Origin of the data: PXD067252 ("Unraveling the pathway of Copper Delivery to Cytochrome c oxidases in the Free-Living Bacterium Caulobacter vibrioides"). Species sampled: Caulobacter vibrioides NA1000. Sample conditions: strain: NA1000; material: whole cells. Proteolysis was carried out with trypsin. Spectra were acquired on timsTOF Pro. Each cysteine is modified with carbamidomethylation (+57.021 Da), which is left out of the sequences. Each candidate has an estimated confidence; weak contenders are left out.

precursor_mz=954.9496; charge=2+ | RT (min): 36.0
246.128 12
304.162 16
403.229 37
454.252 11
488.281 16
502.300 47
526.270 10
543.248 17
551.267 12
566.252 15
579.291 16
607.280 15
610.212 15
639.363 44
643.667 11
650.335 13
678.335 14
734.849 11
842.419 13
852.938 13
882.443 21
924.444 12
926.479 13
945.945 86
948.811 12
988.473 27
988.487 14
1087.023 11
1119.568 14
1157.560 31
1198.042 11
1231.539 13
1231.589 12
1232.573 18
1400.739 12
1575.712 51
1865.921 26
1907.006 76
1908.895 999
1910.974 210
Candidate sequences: {"LGYCLANEFSDHVVER": "confident"}
Mods: only the fixed ones; Precursor error: +0.5 ppm; Bond coverage: 8 of 15; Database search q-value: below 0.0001; Protein: Fumarylacetoacetate (FAA) hydrolase family protein (CCNA_01486, A0A0H3C821); Position in protein: 192-207; Precursor neutral mass: 1907.885 Da; Residues whose order the peaks leave open: L1-Y3, C4-L5, N7-E8, F9-D11, E15-R16
Peak identities:
304.16 y_2 +ER
403.23 y_3 +V
502.30 y_4 +V
639.36 y_5 +H
988.49 y_8 +FSD
1231.59 y_10 +NE
1575.71 y_13 +CLA
607.28 b_5
678.34 b_6 +A
650.34 a_6
945.95 precursor-H2O++
1908.90 precursor